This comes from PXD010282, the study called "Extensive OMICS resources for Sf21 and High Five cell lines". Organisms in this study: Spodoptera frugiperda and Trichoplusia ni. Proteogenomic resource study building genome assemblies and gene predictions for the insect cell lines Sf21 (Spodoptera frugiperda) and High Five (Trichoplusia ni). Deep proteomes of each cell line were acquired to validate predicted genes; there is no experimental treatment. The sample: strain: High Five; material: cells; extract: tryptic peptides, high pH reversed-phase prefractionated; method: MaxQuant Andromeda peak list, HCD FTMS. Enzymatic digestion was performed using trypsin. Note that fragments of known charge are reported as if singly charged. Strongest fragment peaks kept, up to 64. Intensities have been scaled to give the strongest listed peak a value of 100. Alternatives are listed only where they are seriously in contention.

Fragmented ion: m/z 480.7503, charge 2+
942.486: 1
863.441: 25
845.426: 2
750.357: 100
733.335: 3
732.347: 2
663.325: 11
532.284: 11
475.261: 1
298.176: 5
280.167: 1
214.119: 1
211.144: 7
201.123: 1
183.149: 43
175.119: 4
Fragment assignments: 175.12 y1 +R, 475.26 y4 +SNV, 532.28 y5 +G, 663.33 y6 +M, 750.36 y7 +S, 863.44 y8 +I, 211.14 b2 +PI, 298.18 b3 +S, 732.35 y7-H2O, 733.34 y7-NH3, 845.43 y8-H2O, 280.17 b3-H2O, 183.15 a2, 201.12 int. IS, 214.12 int. NV
Call: PISMGSNVR
Est. probability: 99%
Runners-up: none
PTMs: none; Formula: C39H69N13O13S; Calculated mass: 959.4859 Da; Mass error: +0.2 ppm; Intensity explained: 100%; Precursor neutral mass: 959.486 Da